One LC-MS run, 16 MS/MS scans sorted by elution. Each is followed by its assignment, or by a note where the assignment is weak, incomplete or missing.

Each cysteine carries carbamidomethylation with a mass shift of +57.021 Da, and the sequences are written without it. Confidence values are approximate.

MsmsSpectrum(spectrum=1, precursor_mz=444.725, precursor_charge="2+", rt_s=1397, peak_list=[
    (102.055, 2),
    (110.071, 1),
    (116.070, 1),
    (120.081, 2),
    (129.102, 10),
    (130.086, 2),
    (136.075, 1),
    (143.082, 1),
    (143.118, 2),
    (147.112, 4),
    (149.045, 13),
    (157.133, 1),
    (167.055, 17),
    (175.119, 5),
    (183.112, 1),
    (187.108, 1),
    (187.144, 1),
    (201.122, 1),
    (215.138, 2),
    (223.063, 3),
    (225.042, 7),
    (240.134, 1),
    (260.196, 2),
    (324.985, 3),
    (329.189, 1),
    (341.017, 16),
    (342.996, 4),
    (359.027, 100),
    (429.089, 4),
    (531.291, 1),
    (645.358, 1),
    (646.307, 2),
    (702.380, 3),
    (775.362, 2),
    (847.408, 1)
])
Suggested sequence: IEDN[+0.9840]QIR
Estimated probability: 45%
Could also be: IEDNQ[+0.9840]IR 30%
The site of the modification is ambiguous.
Peak labels, taking the likeliest candidate:
ion	m/z
y1	175.119
y6	775.362
y5	646.307
immonium E	102.055
a2	215.138
y4	531.291

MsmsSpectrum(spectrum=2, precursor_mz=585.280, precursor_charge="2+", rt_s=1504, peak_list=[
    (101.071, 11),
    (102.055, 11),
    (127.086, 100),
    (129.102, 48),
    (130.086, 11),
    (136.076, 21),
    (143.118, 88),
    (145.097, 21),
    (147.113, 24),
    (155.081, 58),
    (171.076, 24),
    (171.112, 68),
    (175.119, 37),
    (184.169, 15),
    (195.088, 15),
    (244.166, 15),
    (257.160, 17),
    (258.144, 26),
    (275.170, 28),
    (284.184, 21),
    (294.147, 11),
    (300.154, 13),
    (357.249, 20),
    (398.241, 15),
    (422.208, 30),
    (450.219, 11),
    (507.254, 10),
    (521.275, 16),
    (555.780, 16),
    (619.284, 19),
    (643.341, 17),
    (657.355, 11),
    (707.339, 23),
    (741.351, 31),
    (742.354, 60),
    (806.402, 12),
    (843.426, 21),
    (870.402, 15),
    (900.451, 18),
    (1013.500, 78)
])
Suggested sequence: AVEYN[+0.9840]AVGAM[+15.9949]K
Estimated probability: 95%
Mods: deamidation on N5 and oxidation on M10 | Chemical formula: C50H80N12O18S | Bond coverage: 7 of 10 | From protein: Collagen alpha-1(XXII) chain (COL22A1, Q8NFW1)
Peak labels:
ion	m/z
a2	143.118
b2	171.112
y1-H2O	129.102
y4	422.208
y1	147.113
y7	707.339
immonium Y	136.076
y7-CH4SO	643.341
y5	521.275
y8	870.402
b3	300.154
y8-CH4SO	806.402
immonium E	102.055
y2	294.147
y1-NH3	130.086

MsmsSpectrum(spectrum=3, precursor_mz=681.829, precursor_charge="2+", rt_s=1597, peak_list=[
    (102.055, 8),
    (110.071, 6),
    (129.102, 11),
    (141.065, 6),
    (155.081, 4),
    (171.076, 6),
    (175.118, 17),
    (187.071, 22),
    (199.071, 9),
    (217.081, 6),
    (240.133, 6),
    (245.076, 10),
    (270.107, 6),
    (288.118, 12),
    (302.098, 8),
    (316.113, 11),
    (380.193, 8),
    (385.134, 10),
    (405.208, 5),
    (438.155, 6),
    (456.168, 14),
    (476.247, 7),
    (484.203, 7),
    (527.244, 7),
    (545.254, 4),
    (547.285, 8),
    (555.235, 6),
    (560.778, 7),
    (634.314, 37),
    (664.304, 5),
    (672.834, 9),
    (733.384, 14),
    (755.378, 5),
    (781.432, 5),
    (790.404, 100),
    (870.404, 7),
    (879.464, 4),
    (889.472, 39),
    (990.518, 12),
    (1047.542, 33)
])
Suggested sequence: AN[+0.9840]EGTVGVSAATER
Estimated probability: 98%
Mods: deamidation on N2 | Chemical formula: C54H91N17O24 | Bond coverage: 11 of 13 | From protein: Alkaline phosphatase, tissue-nonspecific isozyme (ALPL, P05186)
Peak labels:
ion	m/z
y8	790.404
y9	889.472
y6	634.314
y11	1047.542
b2	187.071
y1	175.118
b5-H2O	456.168
y7	733.384
a3	288.118
y10	990.518
b3	316.113
internal N[+0.9840]E	245.076
immonium E	102.055
y5	547.285
internal N[+0.9840]EG	302.098
y4	476.247
internal N[+0.9840]E-CO	217.081
b6-H2O	555.235
y3	405.208

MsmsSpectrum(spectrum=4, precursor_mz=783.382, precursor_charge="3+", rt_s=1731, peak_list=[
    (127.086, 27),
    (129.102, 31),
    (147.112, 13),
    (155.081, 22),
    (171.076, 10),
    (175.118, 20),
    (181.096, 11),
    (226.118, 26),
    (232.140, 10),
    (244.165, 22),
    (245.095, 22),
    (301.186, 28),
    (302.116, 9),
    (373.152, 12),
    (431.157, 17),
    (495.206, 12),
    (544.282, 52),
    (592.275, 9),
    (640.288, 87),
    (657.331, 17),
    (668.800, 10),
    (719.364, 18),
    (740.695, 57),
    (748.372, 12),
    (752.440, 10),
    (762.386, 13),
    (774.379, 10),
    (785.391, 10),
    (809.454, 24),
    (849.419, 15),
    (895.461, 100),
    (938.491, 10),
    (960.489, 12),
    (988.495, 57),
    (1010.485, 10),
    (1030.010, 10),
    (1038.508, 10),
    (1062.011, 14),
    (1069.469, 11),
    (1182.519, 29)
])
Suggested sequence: AGPM[+15.9949]GEP[+15.9949]GRP[+15.9949]GQGGLEGPSGPIGPK
Estimated probability: 35%
Peak labels:
ion	m/z
y19(2+)	895.461
y21(2+)	988.495
y23(3+)	740.695
y1-H2O	129.102
y3	301.186
internal GP-CO	127.086
b3	226.118
y9	809.454
internal GP	155.081
y2	244.165
internal PM[+15.9949]	245.095
internal PM[+15.9949]GE	431.157
y22(2+)	1062.011
y1	147.112
b4	373.152
internal P[+15.9949]G	171.076
y22-CH4SO(2+)	1030.010
y10	938.491
internal GPM[+15.9949]	302.116

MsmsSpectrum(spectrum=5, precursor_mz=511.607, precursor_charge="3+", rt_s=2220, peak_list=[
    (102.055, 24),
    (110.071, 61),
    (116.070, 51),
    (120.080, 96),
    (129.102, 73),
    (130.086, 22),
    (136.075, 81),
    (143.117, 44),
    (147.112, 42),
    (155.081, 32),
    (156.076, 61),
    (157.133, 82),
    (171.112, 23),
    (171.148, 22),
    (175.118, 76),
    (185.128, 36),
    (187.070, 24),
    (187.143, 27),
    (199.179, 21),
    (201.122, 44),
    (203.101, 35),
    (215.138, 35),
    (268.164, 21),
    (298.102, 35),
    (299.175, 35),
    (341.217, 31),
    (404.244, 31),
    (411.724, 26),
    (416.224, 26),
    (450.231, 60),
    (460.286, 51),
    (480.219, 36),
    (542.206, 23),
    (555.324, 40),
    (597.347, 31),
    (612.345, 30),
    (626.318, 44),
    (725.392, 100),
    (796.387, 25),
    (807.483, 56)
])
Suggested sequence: ALPGEQ[+0.9840]Q[+0.9840]PLHALTR
Estimated probability: 80%
Peak labels:
ion	m/z
a2	157.133
y1	175.118
immonium H	110.071
b5-H2O	450.231
y7	807.483
y4	460.286
y11(2+)	626.318
b2	185.128
y5(2+)	299.175
y7(2+)	404.244
y5	597.347
immonium E	102.055
internal PGEQ[+0.9840]Q[+0.9840]	542.206
internal LPG	268.164

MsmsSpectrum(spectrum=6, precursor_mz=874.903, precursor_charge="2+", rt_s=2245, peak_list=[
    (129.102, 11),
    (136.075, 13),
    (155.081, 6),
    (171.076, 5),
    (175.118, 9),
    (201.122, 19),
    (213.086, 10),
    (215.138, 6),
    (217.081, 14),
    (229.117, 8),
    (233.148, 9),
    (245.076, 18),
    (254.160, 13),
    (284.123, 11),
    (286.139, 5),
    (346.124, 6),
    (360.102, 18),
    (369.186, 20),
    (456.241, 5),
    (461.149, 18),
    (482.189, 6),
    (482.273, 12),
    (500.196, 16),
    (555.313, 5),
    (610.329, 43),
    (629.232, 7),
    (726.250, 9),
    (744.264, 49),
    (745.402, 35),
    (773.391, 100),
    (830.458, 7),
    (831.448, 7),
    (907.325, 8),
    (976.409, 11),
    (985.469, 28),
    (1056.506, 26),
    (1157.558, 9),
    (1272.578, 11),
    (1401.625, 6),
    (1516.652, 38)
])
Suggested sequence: RPDIQYPDATDEDIT
Estimated probability: 99%
Mods: none | Chemical formula: C74H113N19O30 | Bond coverage: 11 of 14 | From protein: Osteopontin (SPP1, P10451) | Termini: one end was not made by the enzyme
Peak labels:
ion	m/z
b6	773.391
b5	610.329
b13	1516.652
b8	985.469
b9	1056.506
b3	369.186
internal DI-CO	201.122
internal DED	360.102
internal TDED	461.149
internal DE	245.076
internal PDATD	500.196
internal TD	217.081
b2	254.160
immonium Y	136.075
b4	482.273
y9	976.409
b11	1272.578
internal PDA	284.123
internal PD	213.086
y2	233.148
b10	1157.558
internal DI	229.117
internal TDE	346.124
b12	1401.625
y2-H2O	215.138

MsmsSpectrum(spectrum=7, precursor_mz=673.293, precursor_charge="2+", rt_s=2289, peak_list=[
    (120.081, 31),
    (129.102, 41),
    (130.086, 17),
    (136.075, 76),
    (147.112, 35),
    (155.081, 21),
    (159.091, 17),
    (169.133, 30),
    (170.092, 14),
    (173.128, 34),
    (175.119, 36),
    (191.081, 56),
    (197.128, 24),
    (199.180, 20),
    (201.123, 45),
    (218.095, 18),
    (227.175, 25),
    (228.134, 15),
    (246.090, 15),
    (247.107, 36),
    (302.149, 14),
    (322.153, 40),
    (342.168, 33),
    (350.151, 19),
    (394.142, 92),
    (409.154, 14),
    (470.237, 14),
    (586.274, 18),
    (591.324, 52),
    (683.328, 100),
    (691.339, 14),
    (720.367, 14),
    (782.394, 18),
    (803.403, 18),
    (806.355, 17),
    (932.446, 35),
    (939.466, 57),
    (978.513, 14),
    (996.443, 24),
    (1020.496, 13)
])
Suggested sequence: YWEM[+15.9949]Q[+0.9840]PATFR
Estimated probability: 45%
Peak labels:
ion	m/z
immonium Y	136.075
y5	591.324
a2	322.153
y1	175.119
y8-CH4SO	932.446
immonium F	120.081
y8	996.443
b2	350.151
y7-CH4SO	803.403
immonium W	159.091
y6	720.367

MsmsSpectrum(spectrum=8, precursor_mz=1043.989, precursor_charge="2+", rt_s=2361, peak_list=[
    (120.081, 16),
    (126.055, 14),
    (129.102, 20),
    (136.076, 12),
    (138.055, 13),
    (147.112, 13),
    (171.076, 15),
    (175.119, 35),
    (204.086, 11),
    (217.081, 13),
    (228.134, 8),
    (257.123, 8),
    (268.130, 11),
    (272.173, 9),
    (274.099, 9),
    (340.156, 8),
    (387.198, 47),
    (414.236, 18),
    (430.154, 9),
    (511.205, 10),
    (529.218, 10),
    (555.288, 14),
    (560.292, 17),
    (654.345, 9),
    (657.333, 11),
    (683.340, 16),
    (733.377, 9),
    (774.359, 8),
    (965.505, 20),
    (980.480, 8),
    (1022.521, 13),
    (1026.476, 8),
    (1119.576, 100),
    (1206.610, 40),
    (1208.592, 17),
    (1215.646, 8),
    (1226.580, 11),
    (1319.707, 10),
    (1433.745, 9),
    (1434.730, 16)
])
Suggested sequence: SEGSSVNLSPP[+15.9949]LEQCVPDR
Estimated probability: 20%
Could also be: SEGSSVNLSP[+15.9949]PLEQCVPDR 20%
The site of the modification is ambiguous.
Peak labels, taking the likeliest candidate:
ion	m/z
y3	387.198
y1	175.119
internal SVNL	414.236
b2	217.081
y10	1226.580
b6-H2O	529.218
b3	274.099
b5-H2O	430.154
b8	774.359

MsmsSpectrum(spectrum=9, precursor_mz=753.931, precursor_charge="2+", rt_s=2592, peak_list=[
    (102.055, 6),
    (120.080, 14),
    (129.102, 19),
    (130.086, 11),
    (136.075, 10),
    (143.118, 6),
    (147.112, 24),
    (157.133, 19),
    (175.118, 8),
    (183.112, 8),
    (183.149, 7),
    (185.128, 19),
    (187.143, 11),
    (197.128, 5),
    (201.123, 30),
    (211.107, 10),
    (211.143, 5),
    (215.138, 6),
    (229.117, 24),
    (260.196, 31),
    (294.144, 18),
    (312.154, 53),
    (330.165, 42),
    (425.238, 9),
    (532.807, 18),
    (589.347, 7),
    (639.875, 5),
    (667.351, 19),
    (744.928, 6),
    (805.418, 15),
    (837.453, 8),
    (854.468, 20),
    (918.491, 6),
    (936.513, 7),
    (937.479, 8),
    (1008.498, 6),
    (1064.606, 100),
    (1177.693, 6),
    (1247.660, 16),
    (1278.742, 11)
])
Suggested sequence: EVTLPLPRPQ[+0.9840]DLK
Estimated probability: 95%
Mods: deamidation on Q10 | Chemical formula: C68H115N17O21 | Bond coverage: 6 of 12 | From protein: Collagen alpha-1(XII) chain (COL12A1, Q99715)
Peak labels:
ion	m/z
y9	1064.606
b3-H2O	312.154
b3	330.165
y2	260.196
a2	201.123
b2	229.117
y1	147.112
y7	854.468
y1-H2O	129.102
y9(2+)	532.807
b11	1247.660
y11	1278.742
internal TL-CO	187.143
y1-NH3	130.086
b2-H2O	211.107
b4-H2O	425.238
internal LP-CO	183.149
y10(2+)	589.347
internal TL	215.138
precursor-H2O(2+)	744.928
a1	102.055
y10	1177.693
internal TL-H2O	197.128
internal LP	211.143
y11(2+)	639.875

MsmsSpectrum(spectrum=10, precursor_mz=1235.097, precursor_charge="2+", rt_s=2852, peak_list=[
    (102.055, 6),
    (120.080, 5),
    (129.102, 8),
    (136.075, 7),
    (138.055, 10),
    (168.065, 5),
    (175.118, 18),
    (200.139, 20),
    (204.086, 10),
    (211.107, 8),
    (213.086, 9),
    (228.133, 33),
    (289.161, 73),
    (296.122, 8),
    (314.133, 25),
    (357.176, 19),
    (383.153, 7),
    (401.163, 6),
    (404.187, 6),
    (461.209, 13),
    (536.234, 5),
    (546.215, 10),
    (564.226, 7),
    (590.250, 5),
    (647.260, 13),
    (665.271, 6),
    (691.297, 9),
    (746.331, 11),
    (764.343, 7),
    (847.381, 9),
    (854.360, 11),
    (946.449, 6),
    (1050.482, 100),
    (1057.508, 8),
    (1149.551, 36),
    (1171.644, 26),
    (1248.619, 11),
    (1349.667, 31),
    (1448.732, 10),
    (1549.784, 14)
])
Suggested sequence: NLQ[+0.9840]PDTSYTVTVVPVYTEGDGGR
Estimated probability: 95%
Mods: deamidation on Q3 | Chemical formula: C107H165N27O40 | Bond coverage: 15 of 22 | From protein: Collagen alpha-1(XII) chain (COL12A1, Q99715)
Peak labels:
ion	m/z
y10	1050.482
y3	289.161
y11	1149.551
b2	228.133
y13	1349.667
internal PDT	314.133
a2	200.139
b3	357.176
y1	175.118
y15	1549.784
y5	461.209
y12	1248.619
y8	854.360
y14	1448.732
y7	691.297
internal PD	213.086
b2-NH3	211.107
internal PDT-H2O	296.122
internal PDTSY	564.226
immonium Y	136.075
y4	404.187
internal PDTSYT	665.271
immonium E	102.055
internal PDTS	401.163
y6	590.250

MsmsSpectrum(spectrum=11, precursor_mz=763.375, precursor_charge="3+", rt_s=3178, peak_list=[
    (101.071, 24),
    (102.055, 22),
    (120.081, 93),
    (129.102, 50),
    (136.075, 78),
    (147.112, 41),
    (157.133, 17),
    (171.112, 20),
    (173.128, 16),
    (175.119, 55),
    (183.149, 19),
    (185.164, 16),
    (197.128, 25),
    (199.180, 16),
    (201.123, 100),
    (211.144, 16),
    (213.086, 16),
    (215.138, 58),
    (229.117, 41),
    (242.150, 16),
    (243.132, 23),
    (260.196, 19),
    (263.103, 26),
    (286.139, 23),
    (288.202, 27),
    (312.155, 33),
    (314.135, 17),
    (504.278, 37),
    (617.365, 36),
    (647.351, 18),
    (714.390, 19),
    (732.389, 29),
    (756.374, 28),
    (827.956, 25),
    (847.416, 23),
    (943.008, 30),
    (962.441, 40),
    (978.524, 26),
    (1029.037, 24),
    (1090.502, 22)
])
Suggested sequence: EISPDTTLLDLQN[+0.9840]N[+0.9840]DISELR
Estimated probability: 90%
Mods: deamidation on N13 and deamidation on N14 | Chemical formula: C96H158N24O40 | Bond coverage: 9 of 19 | From protein: Biglycan (BGN, P21810)
Peak labels:
ion	m/z
a2	215.138
y1	175.119
y8	962.441
y4	504.278
y5	617.365
b3-H2O	312.155
y6	732.389
y2	288.202
immonium Q	101.071
b2	243.132
y7	847.416
a1	102.055
y9	1090.502
internal PDT	314.135

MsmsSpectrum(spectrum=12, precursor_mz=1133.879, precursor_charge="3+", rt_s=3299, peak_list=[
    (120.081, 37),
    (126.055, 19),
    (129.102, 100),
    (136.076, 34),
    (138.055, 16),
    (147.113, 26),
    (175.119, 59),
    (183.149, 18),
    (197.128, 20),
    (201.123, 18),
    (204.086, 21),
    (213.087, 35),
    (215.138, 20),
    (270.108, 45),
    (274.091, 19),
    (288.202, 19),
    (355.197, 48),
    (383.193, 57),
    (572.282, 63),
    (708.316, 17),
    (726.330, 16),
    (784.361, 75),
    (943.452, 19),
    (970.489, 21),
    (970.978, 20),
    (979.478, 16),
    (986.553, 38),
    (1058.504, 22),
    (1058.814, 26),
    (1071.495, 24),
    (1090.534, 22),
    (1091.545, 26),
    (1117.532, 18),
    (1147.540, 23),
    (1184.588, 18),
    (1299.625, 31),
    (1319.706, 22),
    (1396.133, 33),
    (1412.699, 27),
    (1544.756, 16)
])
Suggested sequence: KVPDGLPSALEQLYM[+15.9949]EHN[+0.9840]NVYTVPDSYFR
Estimated probability: 20%
Could also be: KVPDGLPSALEQLYM[+15.9949]EHNN[+0.9840]VYTVPDSYFR 10%; KVPDGLPSALEQ[+0.9840]LYM[+15.9949]EHNNVYTVPDSYFR 10%
The site of the modification is ambiguous.
Peak labels, taking the likeliest candidate:
ion	m/z
y6	784.361
y4	572.282
y1	175.119
internal PDGL	383.193
internal GLPS	355.197
internal PDG	270.108
immonium F	120.081
immonium Y	136.076
b23-H2O(2+)	1299.625
y9	1147.540

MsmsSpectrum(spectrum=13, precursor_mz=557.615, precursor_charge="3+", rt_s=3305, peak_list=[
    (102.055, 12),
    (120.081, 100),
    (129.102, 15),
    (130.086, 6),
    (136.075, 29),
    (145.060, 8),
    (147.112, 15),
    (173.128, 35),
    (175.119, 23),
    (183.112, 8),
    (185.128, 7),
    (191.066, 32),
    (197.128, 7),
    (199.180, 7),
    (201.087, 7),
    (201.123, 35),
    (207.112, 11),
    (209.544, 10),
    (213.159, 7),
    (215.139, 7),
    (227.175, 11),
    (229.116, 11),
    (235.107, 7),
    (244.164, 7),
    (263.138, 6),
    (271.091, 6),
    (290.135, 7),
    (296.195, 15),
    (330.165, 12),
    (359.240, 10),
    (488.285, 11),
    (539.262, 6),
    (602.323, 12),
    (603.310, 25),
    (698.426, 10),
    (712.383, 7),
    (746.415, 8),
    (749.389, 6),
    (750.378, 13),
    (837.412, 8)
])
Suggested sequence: SLEYLDLSFN[+0.9840]Q[+0.9840]IAR
Estimated probability: 98%
Mods: deamidation on N10 and deamidation on Q11 | Chemical formula: C75H115N17O26 | Bond coverage: 8 of 13 | From protein: Lumican (LUM, P51884)
Peak labels:
ion	m/z
immonium F	120.081
b2	201.123
a2	173.128
immonium Y	136.075
y5	603.310
y1	175.119
y6	750.378
immonium E	102.055
b3	330.165
internal SF-CO	207.112
y4	488.285
internal LD	229.116
y3	359.240
b2-H2O	183.112
y7	837.412
internal IA	185.128
internal SF	235.107

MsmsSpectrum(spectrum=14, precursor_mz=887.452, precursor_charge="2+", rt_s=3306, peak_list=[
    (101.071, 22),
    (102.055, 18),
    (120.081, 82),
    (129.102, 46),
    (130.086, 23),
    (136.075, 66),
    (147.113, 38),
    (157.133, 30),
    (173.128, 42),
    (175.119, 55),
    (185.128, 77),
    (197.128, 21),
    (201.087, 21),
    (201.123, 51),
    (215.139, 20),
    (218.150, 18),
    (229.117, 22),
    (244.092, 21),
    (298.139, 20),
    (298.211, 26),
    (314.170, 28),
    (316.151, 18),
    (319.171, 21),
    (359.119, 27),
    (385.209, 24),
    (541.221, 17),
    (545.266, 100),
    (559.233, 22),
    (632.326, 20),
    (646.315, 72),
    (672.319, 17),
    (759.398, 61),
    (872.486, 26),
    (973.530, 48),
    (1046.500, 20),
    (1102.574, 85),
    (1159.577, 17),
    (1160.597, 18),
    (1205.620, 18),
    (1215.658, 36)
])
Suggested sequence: SLN[+0.9840]N[+0.9840]QIETLLTPEGSR
Estimated probability: 65%
Could also be: SLN[+0.9840]NQ[+0.9840]IETLLTPEGSR 30%
The site of the modification is ambiguous.
From protein: Collagen alpha-2(I) chain (COL1A2, P08123)
Peak labels, taking the likeliest candidate:
ion	m/z
y5	545.266
y10	1102.574
y6	646.315
y7	759.398
y1	175.119
b2	201.123
y9	973.530
a2	173.128
y11	1215.658
internal N[+0.9840]N[+0.9840]Q	359.119
y8	872.486
b5	559.233
internal LN[+0.9840]	229.117
immonium Q	101.071
internal TL-H2O	197.128
internal N[+0.9840]Q	244.092
y3	319.171
internal TL	215.139
b3-H2O	298.139
immonium E	102.055
b3	316.151
b6	672.319
b5-H2O	541.221

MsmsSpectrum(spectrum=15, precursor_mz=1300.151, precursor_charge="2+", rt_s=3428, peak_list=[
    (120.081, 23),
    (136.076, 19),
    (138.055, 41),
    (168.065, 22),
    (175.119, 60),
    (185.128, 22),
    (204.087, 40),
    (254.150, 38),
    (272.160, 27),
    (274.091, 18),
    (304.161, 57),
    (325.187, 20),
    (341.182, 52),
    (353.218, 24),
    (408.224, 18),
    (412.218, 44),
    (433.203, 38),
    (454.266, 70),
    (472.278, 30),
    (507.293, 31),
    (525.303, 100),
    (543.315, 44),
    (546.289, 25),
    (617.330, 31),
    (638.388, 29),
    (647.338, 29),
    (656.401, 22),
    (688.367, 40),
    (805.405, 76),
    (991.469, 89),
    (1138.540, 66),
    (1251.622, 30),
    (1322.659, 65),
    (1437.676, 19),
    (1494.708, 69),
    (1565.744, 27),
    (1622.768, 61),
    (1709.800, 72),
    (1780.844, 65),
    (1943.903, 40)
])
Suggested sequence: ALSVTALYASGAGDALFGEGTTLEER
Estimated probability: 99%
Mods: none | Chemical formula: C113H179N29O41 | Bond coverage: 21 of 25 | From protein: Collagen alpha-1(XII) chain (COL12A1, Q99715) | Termini: one end was not made by the enzyme
Peak labels:
ion	m/z
b6-H2O	525.303
y9	991.469
y7	805.405
y17	1709.800
b5-H2O	454.266
y14	1494.708
y10	1138.540
y18	1780.844
y12	1322.659
y16	1622.768
y1	175.119
y2	304.161
b6	543.315
y19	1943.903
y3	433.203
b3-H2O	254.150
y11	1251.622
b5	472.278
b7-H2O	638.388
y5	647.338
b3	272.160
y15	1565.744
y4	546.289
b4-H2O	353.218
immonium F	120.081
b2	185.128
b7	656.401
immonium Y	136.076
y13	1437.676

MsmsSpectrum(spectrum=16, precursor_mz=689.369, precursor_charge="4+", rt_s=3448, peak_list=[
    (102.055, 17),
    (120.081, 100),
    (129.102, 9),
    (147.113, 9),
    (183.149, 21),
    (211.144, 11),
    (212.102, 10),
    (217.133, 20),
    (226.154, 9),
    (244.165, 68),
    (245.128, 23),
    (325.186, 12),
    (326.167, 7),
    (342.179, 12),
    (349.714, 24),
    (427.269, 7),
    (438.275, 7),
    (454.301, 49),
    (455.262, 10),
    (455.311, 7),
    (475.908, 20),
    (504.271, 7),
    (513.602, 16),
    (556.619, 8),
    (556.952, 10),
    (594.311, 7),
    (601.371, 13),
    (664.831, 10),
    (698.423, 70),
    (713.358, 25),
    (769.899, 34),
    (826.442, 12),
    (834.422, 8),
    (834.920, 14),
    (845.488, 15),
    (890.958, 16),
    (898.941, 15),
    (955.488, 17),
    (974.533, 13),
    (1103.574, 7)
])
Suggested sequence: LPNLLQLHLEHN[+0.9840]N[+0.9840]LEEFPFPLPK
Estimated probability: 35%
Could also be: LPNLLQ[+0.9840]LHLEHN[+0.9840]NLEEFPFPLPK 25%; LPNLLQ[+0.9840]LHLEHNN[+0.9840]LEEFPFPLPK 25%
The site of the modification is ambiguous.
From protein: Osteomodulin (OMD, Q99983)
Peak labels, taking the likeliest candidate:
ion	m/z
immonium F	120.081
y6	698.423
y2	244.165
y4	454.301
b13(2+)	769.899
y6(2+)	349.714
internal FP	245.128
a2	183.149
internal FP-CO	217.133
b16(2+)	955.488
immonium E	102.055
b15(2+)	890.958
b13(3+)	513.602
y7	845.488
y5	601.371
y8	974.533
internal PFP	342.179
b3	325.186
b14(2+)	826.442
b2	211.144
internal PFPL	455.262
internal PN	212.102
y2-H2O	226.154
y1-H2O	129.102
y1	147.113
y9	1103.574
b15(3+)	594.311
b4	438.275

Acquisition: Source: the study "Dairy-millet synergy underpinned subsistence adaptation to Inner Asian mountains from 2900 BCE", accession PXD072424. Sample organism: Homo sapiens. Protease used: trypsin. These spectra were measured on Q Exactive HF.